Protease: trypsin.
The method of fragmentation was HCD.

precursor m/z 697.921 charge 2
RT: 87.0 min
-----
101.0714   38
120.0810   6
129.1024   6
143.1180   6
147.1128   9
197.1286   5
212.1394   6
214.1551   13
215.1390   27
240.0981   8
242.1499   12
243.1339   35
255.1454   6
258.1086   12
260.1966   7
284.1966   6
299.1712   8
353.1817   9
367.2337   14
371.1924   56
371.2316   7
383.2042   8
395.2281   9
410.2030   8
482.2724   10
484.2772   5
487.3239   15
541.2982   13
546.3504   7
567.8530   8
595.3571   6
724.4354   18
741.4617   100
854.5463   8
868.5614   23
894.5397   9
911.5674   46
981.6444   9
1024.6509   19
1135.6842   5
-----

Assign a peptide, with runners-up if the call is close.
1. LEQLGIPRQ(deam)VLK - 85%
2. LEQLGIPR(cit)QVLK - 15%
The fragments leave the site open.

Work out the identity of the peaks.
741.4617 (y6+), 371.1924 (b3+), 911.5674 (y8+), 101.0714 (Imm-Q), 243.1339 (b2+), 215.1390 (a2+), 1024.6509 (y9+), 724.4354 (y6-NH3+), 541.2982 (b5+), 214.1551 (int(QL-CO)), 258.1086 (int(EQ)), 242.1499 (int(QL)), 482.2724 (int(PRQ(deam)V)), 147.1128 (y1+), 353.1817 (b3-H2O+), 894.5397 (y8-NH3+), 854.5463 (y7+), 383.2042 (int(PRQ(deam))), 240.0981 (int(EQ-H2O)), 299.1712 (int(QLG)), 260.1966 (y2+), 371.2316 (y6++), 595.3571 (int(PRQ(deam)VL)), 284.1966 (int(LGI)), 129.1024 (y1-H2O+), 1135.6842 (y10-NH3+), 484.2772 (b4+)

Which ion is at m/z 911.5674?
At m/z 911.5674: y8+, corresponding to the last 8 residues (GIPRQVLK), charge 1+.

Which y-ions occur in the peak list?
y1, y2, y6, y7, y8 and y9.

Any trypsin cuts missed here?
It contains 1, located after R8.